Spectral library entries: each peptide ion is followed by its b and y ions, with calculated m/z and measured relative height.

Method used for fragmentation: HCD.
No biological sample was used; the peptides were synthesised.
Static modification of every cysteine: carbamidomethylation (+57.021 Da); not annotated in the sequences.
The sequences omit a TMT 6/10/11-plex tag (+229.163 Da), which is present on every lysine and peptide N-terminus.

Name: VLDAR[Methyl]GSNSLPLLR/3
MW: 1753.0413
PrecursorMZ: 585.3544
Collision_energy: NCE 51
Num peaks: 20
175.119 100 y1
249.674 3 y4++
288.203 13 y2
329.239 49 b1
399.755 2 b5++
401.287 4 y3
442.323 22 b2
471.782 4 b7++
498.340 34 y4
528.804 20 b8++
557.350 83 b3
572.320 24 b9++
599.357 5 y11++
611.424 7 y5
628.387 13 b4
628.862 4 b10++
698.456 7 y6
812.499 5 y7
899.531 4 y8
956.552 14 y9

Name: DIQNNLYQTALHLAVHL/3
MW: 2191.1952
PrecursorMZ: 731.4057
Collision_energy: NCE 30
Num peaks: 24
132.102 6 y1
269.161 61 y2
345.208 26 y6++
401.750 10 y7++
439.266 20 y4
458.281 24 b2
487.793 11 y9++
552.350 14 y5
586.340 47 b3
633.354 25 y11++
689.409 48 y6
700.383 29 b4
802.493 26 y7
814.426 100 b5
820.933 37 b12++
873.531 19 y8
877.475 24 b13++
912.994 65 b14++
927.510 84 b6
962.528 61 b15++
974.578 45 y9
1090.573 34 b7
1102.637 28 y10
1265.700 30 y11

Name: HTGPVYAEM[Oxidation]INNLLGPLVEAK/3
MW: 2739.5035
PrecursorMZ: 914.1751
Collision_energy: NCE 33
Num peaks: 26
367.229 8 b1
376.276 38 y1
442.745 7 b6++
443.284 8 y6++
447.313 30 y2
468.277 7 b2
478.264 5 b7++
525.298 9 b3
542.785 22 b8++
576.355 50 y3
616.303 40 b9++
672.845 12 b10++
675.424 29 y4
721.419 18 b5
729.866 21 b11++
786.888 52 b12++
788.508 7 y5
843.430 65 b13++
884.483 19 b6
885.561 48 y6
893.503 9 y14++
928.482 7 b15++
942.582 100 y7
955.520 13 b7
1055.666 40 y8
1084.562 13 b8

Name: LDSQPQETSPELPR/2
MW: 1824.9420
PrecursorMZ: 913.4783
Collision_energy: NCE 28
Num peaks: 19
175.119 12 y1
272.172 27 y2
343.254 31 b1
385.256 38 y3
458.281 100 b2
611.351 19 y5
673.372 88 b4
698.383 11 y6
799.431 22 y7
898.483 18 b6
928.473 5 y8
1027.526 12 b7
1128.573 6 b8
1153.585 55 y10
1215.605 9 b9
1281.643 5 y11
1368.675 18 y12
1441.701 6 b11
1483.702 9 y13

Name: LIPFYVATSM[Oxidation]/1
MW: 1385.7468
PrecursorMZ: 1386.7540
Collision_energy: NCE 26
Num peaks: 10
343.254 18 b1
456.338 100 b2
700.460 27 b4
863.523 65 b5
931.423 60 y8
962.591 93 b6
1033.628 65 b7
1044.507 13 y9
1134.676 53 b8
1221.708 48 b9

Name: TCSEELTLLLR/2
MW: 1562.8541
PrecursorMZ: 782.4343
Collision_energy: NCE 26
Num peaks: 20
175.119 100 y1
288.203 12 y2
331.218 44 b1
401.287 11 y3
491.249 19 b2
514.371 8 y4
578.281 9 b3
615.419 11 y5
707.323 28 b4
728.503 40 y6
836.366 53 b5
857.545 27 y7
949.450 26 b6
986.588 8 y8
1050.497 36 b7
1073.620 18 y9
1163.582 44 b8
1233.651 35 y10
1276.666 43 b9
1389.750 40 b10